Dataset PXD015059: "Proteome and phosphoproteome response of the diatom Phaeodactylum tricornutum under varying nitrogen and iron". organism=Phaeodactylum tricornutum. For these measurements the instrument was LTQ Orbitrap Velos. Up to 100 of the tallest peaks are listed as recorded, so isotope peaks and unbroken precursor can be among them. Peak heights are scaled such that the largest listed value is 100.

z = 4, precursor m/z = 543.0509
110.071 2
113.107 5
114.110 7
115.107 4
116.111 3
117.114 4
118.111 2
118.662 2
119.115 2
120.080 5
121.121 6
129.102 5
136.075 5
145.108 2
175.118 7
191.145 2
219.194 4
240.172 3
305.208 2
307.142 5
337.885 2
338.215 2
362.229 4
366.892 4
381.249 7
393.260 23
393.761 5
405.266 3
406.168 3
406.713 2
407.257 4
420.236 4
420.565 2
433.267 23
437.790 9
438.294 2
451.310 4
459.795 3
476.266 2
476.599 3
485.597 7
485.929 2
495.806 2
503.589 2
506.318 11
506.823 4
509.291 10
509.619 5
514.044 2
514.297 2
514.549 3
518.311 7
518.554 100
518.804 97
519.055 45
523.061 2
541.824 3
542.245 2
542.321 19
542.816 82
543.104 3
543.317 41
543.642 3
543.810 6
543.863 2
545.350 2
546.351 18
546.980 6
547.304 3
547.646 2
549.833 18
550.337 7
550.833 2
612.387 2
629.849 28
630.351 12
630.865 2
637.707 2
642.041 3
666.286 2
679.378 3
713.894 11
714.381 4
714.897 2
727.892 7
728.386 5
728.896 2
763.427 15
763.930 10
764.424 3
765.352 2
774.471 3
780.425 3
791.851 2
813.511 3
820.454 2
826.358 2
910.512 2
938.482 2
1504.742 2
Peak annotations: y(1) (451.310), y(4)^2+ (381.249), y(5)^2+ (437.790), y(6)^2+ (506.318), y(6)^3+ (337.885), y(7)^2+ (549.833), y(7)^3+ (366.892), y(8)^2+ (629.849), y(8)^3+ (420.236), y(9)^2+ (679.378), y(11)^4+ (406.713), b(1) (362.229), b(2) (433.267), b(3) (546.351), y(10)-H3PO4^2+ (713.894), y(11)-H3PO4^2+ (763.427), b(6)-H3PO4 (813.511), a(2) (405.266), parent-H3PO4^4+ (518.554), imm. H (110.071), tag ion (305.208), reporter (113.107), reporter (114.110), reporter (115.107), reporter (116.111), reporter (117.114), reporter (118.111), reporter (119.115), reporter (121.121), y(6)^3+ isotope (338.215), y(8)^3+ isotope (420.565), y(5)^2+ isotope (438.294), y(6)^2+ isotope (506.823), parent-H3PO4^4+ isotope (518.804), parent-H3PO4^4+ 2nd isotope (519.055), y(7)^2+ isotope (550.337), y(7)^2+ 2nd isotope (550.833), y(8)^2+ isotope (630.351), y(11)-H3PO4^2+ isotope (763.930), y(11)-H3PO4^2+ 2nd isotope (764.424)
Possible sequences:
- (+304.21)-GAIVS(+79.97)VC(+57.02)SHLGRPK(+304.21) 99%
PTMs: an iTRAQ 8-plex tag on the N-terminus, phosphorylation on S5, carbamidomethylation on C7 and an iTRAQ 8-plex tag on K14
Chemical formula: C77[13C]14H158N27[15N]2O27PS
Share of listed intensity explained: 58%
Precursor neutral mass: 2168.174 Da
Order not fixed by the main ion series: V4-S5, G11-P13